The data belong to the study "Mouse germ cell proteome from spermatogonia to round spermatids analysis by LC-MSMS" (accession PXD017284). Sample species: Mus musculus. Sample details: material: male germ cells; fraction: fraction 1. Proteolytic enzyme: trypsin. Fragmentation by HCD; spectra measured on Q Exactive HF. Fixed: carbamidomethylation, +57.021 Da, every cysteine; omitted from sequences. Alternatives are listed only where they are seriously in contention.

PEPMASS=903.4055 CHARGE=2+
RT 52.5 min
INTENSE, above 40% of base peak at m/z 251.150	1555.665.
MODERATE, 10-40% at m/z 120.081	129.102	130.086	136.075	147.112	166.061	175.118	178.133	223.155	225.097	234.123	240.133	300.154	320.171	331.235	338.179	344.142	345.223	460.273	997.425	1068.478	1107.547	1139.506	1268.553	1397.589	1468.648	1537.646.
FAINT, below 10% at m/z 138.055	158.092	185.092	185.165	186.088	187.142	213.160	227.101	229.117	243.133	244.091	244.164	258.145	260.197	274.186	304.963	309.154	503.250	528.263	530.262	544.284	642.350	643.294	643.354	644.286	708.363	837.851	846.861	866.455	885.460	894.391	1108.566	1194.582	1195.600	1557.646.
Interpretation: LHSAEEAACEFSEGIR
Confidence: 99%
Other candidates: none
Mods: only the fixed ones; Chemical formula: C75H116N22O28S; Share of listed intensity explained: 56%; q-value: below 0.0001; Protein: Breast cancer type 1 susceptibility protein homolog (Brca1, P48754); Residues: 217-232; Precursor neutral mass: 1804.796 Da; Order not shown by the fragments: C9-E10, F11-E13, G14-I15
Explained peaks:
175.12 → y1 +R
345.22 → y3 +GI
708.36 → y6 +FSE
997.43 → y8 +CE
1068.48 → y9 +A
1139.51 → y10 +A
1268.55 → y11 +E
1397.59 → y12 +E
1468.65 → y13 +A
1555.67 → y14 +S
846.86 → y15²⁺ +H
251.15 → b2 +LH
338.18 → b3 +S
158.09 → y1-NH3
1537.65 → y14-H2O
837.85 → y15-H2O²⁺
320.17 → b3-H2O
223.16 → a2
894.39 → precursor-H2O²⁺
225.10 → int HS
300.15 → int EGI
120.08 → imm(F)